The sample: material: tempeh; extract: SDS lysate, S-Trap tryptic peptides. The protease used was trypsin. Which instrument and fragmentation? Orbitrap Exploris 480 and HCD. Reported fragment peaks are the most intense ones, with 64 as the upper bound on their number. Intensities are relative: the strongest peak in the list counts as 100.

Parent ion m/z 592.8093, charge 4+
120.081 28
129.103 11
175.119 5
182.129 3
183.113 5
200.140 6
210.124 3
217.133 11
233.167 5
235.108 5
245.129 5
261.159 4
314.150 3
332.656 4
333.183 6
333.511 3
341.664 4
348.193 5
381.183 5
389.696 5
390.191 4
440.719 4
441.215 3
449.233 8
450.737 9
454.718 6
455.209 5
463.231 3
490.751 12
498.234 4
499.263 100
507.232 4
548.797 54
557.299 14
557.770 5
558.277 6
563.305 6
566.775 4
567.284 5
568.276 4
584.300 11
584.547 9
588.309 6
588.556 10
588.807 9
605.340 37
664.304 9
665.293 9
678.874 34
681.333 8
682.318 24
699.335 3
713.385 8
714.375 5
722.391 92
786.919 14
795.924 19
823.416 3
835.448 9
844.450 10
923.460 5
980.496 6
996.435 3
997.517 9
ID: [Gln->pyro-Glu]-QVKNNNPFSFLVPPQESQRR [almost certain]
Modifications: cyclisation to pyroglutamate on the N-terminus; Formula: C105H162N32O31; Backbone bonds with an ion: 10 of 19; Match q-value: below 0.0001; Precursor neutral mass: 2367.208 Da; Residues whose order the peaks leave open: Q1-N5, P14-R19
Matched peaks:
imm(F): 120.081
y1: 175.119
a2: 183.113
PF-CO internal: 217.133
FL-CO internal: 233.167
FS internal: 235.108
PF internal: 245.129
FL internal: 261.159
b6-NH3²⁺: 332.656
SFL internal: 348.193
b7-NH3²⁺: 381.183
b7²⁺: 389.696
y7²⁺: 450.737
b8-NH3²⁺: 454.718
b8²⁺: 463.231
y8-NH3²⁺: 490.751
b9-NH3²⁺: 498.234
y8²⁺: 499.263
y9²⁺: 548.797
y14³⁺: 563.305
b5: 567.284
parent-H2O⁴⁺: 588.309
parent-NH3⁴⁺: 588.556
parent-NH3⁴⁺ 13C: 588.807
y10²⁺: 605.340
b6-NH3: 664.304
y11²⁺: 678.874
b6: 681.333
y12-H2O²⁺: 713.385
y12²⁺: 722.391
y13-H2O²⁺: 786.919
y13²⁺: 795.924
y14-H2O²⁺: 835.448
y14²⁺: 844.450
y8-NH3: 980.496
y8: 997.517